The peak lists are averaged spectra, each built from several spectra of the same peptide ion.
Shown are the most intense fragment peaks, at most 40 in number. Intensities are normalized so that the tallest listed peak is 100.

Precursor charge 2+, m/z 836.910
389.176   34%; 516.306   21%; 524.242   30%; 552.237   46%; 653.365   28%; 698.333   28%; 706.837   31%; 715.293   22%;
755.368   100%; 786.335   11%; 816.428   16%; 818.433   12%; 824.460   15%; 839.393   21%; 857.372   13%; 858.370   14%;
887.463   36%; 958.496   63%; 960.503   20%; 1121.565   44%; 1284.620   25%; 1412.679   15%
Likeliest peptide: YPQYYAAYHELVR
How sure: confident
Runners-up: n/a
Modified residues: none
Molecular formula: C80H109N19O21
Peak labels:
y12²⁺: 755.368
y8: 958.496
b4: 552.237
y9: 1121.565
y7: 887.463
b3: 389.176
y11²⁺: 706.837
a4: 524.242
y5: 653.365
y11-NH3²⁺: 698.333
y10: 1284.620
b5: 715.293
y4: 516.306
y6: 816.428
y11: 1412.679
b7+i: 858.370
b7: 857.372
b6: 786.335

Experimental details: The analysed material came from Zea mays. Fragmented by CID.